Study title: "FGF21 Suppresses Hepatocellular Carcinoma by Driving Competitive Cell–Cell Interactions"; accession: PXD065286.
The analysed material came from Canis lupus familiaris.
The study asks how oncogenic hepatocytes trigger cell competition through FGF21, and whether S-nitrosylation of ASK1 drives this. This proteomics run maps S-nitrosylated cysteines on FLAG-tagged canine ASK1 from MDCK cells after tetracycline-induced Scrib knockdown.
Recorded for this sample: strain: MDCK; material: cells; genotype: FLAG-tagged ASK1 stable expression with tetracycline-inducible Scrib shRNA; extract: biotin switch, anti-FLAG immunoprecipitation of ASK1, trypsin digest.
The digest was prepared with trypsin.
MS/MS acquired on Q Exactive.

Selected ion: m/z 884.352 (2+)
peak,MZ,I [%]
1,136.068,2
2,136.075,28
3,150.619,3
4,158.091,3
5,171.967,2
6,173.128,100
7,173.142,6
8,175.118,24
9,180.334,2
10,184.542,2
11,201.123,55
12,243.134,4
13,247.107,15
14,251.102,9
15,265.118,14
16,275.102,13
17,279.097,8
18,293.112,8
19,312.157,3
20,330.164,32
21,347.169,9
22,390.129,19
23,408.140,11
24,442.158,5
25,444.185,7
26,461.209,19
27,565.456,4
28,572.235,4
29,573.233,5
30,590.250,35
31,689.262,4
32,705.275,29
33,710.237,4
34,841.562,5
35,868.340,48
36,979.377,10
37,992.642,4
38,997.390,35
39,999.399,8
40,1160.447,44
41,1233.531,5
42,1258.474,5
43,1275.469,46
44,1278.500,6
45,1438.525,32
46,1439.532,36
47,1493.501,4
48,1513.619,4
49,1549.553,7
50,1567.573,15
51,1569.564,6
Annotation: y1+ +R (175.118), y3+ +GD (347.169), y4+ +N (461.209), y5+ +E (590.250), y6+ +D (705.275), y7+ +Y (868.340), y8+ +E (997.390), y9+ +Y (1160.447), y10+ +D (1275.469), y11+ +Y (1438.525), y12+ +E (1567.573), b2+ +SL (201.123), b3+ +E (330.164), y1-NH3+ (158.091), y4-NH3+ (444.185), y5-H2O+ (572.235), y8-H2O+ (979.377), y12-H2O+ (1549.553), b3-H2O+ (312.157), a2+ (173.128), LE internal (243.134), YD-CO internal (251.102), EY-CO internal (265.118), EY-H2O internal (275.102), YD internal (279.097), EY internal (293.112), EYD-H2O internal (390.129), EYD internal (408.140), YDY internal (442.158), Y immonium (136.075), y11+ 13C (1439.532)
Best hit: SLEYDYEYDENGDR
Certainty: 99%
Close rivals: nothing close
Formula: C75H102N18O32
Calculated monoisotopic mass: 1766.6908 Da
Share of listed intensity explained: 88%
Cleavages seen: 11 of 13
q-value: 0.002
Precursor neutral mass: 1766.689 Da
Termini: one end was not made by the enzyme